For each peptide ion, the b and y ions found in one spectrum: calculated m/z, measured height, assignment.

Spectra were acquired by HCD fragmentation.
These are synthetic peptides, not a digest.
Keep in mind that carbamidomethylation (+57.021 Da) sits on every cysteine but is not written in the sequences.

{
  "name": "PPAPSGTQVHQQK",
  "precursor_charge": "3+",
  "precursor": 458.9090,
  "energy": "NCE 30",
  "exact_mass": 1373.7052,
  "masses": [147.113, 195.113, 266.150, 270.648, 275.171, 403.230, 450.235, 486.749, 506.762, 507.256, 540.289, 550.778, 555.289, 590.807, 608.304, 614.807, 639.333, 736.362, 767.416, 835.431, 925.485, 1012.517, 1109.570],
  "heights": [20, 7, 10, 13, 6, 10, 7, 6, 6, 14, 41, 9, 100, 30, 9, 8, 51, 12, 8, 7, 5, 6, 10],
  "label": ["y1", "b2", "b3", "y4(2+)", "y2", "y3", "b5", "b10(2+)", "y9(2+)", "b6", "y4", "b11(2+)", "y10(2+)", "y11(2+)", "b7", "b12(2+)", "y12(2+)", "b8", "y6", "b9", "y8", "y9", "y10"]
}

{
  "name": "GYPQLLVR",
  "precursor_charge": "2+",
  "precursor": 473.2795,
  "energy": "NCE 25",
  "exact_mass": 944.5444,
  "masses": [175.119, 221.092, 274.187, 314.711, 318.145, 363.237, 387.271, 444.769, 446.203, 500.355, 559.287, 628.414, 672.372, 725.467, 771.440],
  "heights": [1, 4, 1, 1, 1, 100, 2, 1, 1, 7, 1, 5, 1, 31, 1],
  "label": ["y1", "b2", "y2", "y5(2+)", "b3", "y6(2+)", "y3", "y7(2+)", "b4", "y4", "b5", "y5", "b6", "y6", "b7"]
}

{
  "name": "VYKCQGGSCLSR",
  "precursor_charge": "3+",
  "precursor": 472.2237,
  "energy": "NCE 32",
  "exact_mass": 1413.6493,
  "masses": [175.119, 262.151, 263.139, 268.136, 311.652, 375.235, 512.719, 535.266, 576.766, 577.260, 622.298, 658.298, 679.319, 679.323, 736.341, 736.345, 864.399, 1024.430],
  "heights": [17, 24, 9, 6, 3, 33, 14, 32, 100, 59, 25, 93, 29, 29, 65, 65, 42, 87],
  "label": ["y1", "y2", "b2", "y4(2+)", "y5(2+)", "y3", "y9(2+)", "y4", "y10(2+)", "b10(2+)", "y5", "y11(2+)", "y6", "b5", "y7", "b6", "y8", "y9"]
}

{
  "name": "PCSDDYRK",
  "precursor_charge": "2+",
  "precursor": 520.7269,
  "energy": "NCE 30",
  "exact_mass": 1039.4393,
  "masses": [147.113, 258.091, 303.214, 345.123, 447.674, 460.150, 466.277, 472.201, 575.177, 581.304, 696.331, 783.363, 943.394],
  "heights": [13, 64, 2, 5, 5, 8, 78, 39, 39, 16, 14, 100, 99],
  "label": ["y1", "b2", "y2", "b3", "b7(2+)", "b4", "y3", "y7(2+)", "b5", "y4", "y5", "y6", "y7"]
}

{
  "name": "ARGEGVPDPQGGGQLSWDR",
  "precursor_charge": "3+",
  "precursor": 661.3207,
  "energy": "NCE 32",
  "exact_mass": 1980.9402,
  "masses": [175.119, 290.146, 334.180, 391.693, 414.210, 440.220, 471.231, 476.225, 504.249, 532.760, 552.265, 561.270, 563.257, 570.299, 600.791, 653.810, 667.352, 676.341, 706.831, 782.379, 861.421, 879.432, 918.443, 975.464, 1007.490, 1064.512, 1103.523, 1121.533, 1178.555, 1200.576, 1306.613, 1315.603],
  "heights": [19, 4, 1, 1, 5, 2, 7, 7, 1, 3, 2, 1, 23, 66, 35, 1, 2, 16, 2, 100, 10, 5, 17, 72, 5, 1, 9, 1, 1, 9, 1, 1],
  "label": ["y1", "y2", "b7(2+)", "b8(2+)", "b4", "b9(2+)", "b5", "y3", "b10(2+)", "b11(2+)", "y10(2+)", "b12(2+)", "y4", "b6", "y11(2+)", "b14(2+)", "b7", "y5", "y13(2+)", "b8", "y7", "b9", "y8", "y9", "b10", "b11", "y10", "b12", "b13", "y11", "b14", "y12"]
}